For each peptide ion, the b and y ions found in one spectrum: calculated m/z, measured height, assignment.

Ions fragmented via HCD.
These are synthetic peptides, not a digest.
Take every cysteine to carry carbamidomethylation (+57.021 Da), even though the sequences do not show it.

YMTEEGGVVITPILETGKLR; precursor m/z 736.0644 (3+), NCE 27
175.119 (6) = y1
295.111 (41) = b2
396.159 (16) = b3
408.751 (3) = y7^2+
473.319 (4) = y4
513.819 (58) = y9^2+
525.201 (6) = b4
564.343 (28) = y10^2+
574.367 (14) = y5
620.885 (21) = y11^2+
670.419 (41) = y12^2+
703.410 (18) = y6
719.953 (7) = y13^2+
748.464 (13) = y14^2+
776.975 (51) = y15^2+
816.494 (18) = y7
841.496 (51) = y16^2+
867.355 (9) = b8
906.017 (25) = y17^2+
929.578 (8) = y8
956.541 (83) = y18^2+
966.424 (9) = b9
1022.061 (8) = y19^2+
1026.631 (100) = y9
1127.678 (58) = y10
1180.555 (4) = b11
1240.762 (34) = y11
1339.831 (23) = y12

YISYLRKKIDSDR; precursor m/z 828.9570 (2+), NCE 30
175.119 (89) = y1
377.178 (100) = y3
861.479 (11) = y7
1280.736 (67) = b10
1482.795 (33) = b12

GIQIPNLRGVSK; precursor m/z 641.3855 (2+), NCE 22
147.113 (5) = y1
171.113 (9) = b2
234.145 (13) = y2
299.171 (76) = b3
390.235 (2) = y4
412.255 (24) = b4
435.761 (4) = y8^2+
492.303 (6) = y9^2+
546.336 (2) = y5
556.333 (34) = y10^2+
659.420 (2) = y6
870.516 (100) = y8
983.600 (14) = y9
1048.626 (9) = b10
1111.658 (5) = y10
1135.658 (3) = b11

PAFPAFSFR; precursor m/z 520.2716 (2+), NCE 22
169.097 (52) = b2
175.119 (5) = y1
316.166 (49) = b3
362.692 (7) = y6^2+
409.219 (3) = y3
413.218 (1) = b4
436.227 (33) = y7^2+
556.288 (3) = y4
627.325 (6) = y5
631.324 (1) = b6
724.378 (100) = y6
871.446 (41) = y7
942.483 (14) = y8

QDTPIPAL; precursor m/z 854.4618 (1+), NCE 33
203.139 (3) = y2
244.093 (23) = b2
300.192 (100) = y3
345.140 (38) = b3
413.276 (2) = y4
442.193 (13) = b4
510.329 (7) = y5
555.277 (15) = b5
611.376 (2) = y6
723.367 (2) = b7

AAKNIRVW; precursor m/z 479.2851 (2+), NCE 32
143.081 (8) = b2
205.097 (8) = y1
271.176 (2) = b3
304.166 (3) = y2
327.706 (8) = b6^2+
377.240 (2) = b7^2+
385.219 (4) = b4
408.248 (30) = y6^2+
443.767 (15) = y7^2+
460.267 (11) = y3
573.351 (25) = y4
654.405 (4) = b6
687.394 (100) = y5
753.473 (1) = b7
815.489 (28) = y6
886.526 (4) = y7

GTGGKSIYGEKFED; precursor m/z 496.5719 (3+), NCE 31
134.045 (29) = y1
159.076 (45) = b2
263.087 (6) = y2
401.214 (9) = b5
410.156 (6) = y3
444.193 (11) = y7^2+
488.246 (16) = b6
538.251 (31) = y4
601.330 (59) = b7
608.298 (9) = y10^2+
613.314 (3) = b12^2+
636.809 (7) = y11^2+
665.320 (100) = y12^2+
667.293 (14) = y5
677.836 (7) = b13^2+
724.315 (98) = y6
764.394 (6) = b8
887.378 (43) = y7
1000.462 (7) = y8
1087.494 (11) = y9